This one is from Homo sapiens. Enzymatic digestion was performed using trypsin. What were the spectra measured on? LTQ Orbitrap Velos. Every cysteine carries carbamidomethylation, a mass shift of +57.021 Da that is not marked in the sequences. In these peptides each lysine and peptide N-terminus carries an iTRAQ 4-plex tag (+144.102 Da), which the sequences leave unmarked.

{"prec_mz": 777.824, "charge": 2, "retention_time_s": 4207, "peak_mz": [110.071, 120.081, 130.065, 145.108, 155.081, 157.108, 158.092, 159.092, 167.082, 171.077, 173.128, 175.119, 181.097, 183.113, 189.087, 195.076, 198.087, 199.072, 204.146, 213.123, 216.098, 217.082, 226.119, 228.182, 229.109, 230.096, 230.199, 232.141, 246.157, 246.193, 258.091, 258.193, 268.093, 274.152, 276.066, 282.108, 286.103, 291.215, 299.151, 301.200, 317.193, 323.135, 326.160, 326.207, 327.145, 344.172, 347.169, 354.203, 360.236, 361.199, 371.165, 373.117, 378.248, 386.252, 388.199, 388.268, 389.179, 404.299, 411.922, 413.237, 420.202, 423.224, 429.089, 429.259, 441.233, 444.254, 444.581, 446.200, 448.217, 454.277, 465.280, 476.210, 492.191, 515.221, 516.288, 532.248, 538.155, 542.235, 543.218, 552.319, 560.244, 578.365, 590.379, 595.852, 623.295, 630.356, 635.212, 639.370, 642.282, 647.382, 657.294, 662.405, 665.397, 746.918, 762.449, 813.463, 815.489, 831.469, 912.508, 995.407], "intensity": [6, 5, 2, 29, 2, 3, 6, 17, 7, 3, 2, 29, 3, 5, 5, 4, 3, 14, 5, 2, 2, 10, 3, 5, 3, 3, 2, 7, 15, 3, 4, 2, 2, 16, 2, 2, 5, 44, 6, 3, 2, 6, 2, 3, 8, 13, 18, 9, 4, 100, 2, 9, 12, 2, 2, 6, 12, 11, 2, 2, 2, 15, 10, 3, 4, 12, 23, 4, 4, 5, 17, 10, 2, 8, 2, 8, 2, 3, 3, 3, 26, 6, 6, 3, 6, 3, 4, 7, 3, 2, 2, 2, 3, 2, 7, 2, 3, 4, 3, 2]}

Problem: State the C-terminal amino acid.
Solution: Arginine, written R.

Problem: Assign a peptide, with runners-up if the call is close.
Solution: EDGNPCDFDWR (confidence 99%)

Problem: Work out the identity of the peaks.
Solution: 175.119 [y1], 361.199 [y2], 623.295 [y4], 995.407 [y7], 274.152 [b1], 389.179 [b2], 446.200 [b3], 560.244 [b4], 657.294 [b5], 157.108 [y1-H2O], 158.092 [y1-NH3], 344.172 [y2-NH3], 371.165 [b2-H2O], 542.235 [b4-H2O], 543.218 [b4-NH3], 246.157 [a1], 532.248 [a4], 373.117 [PCD internal], 635.212 [PCDFD internal], 120.081 [immonium F], 159.092 [immonium W], 145.108 [tag ion]

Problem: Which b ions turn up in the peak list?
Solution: b1, b2, b3, b4 and b5.

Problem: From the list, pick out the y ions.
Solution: y1, y2, y4 and y7.

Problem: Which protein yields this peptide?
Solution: Thioredoxin-related transmembrane protein 2 (TMX2, Q9Y320), residues 54 to 64.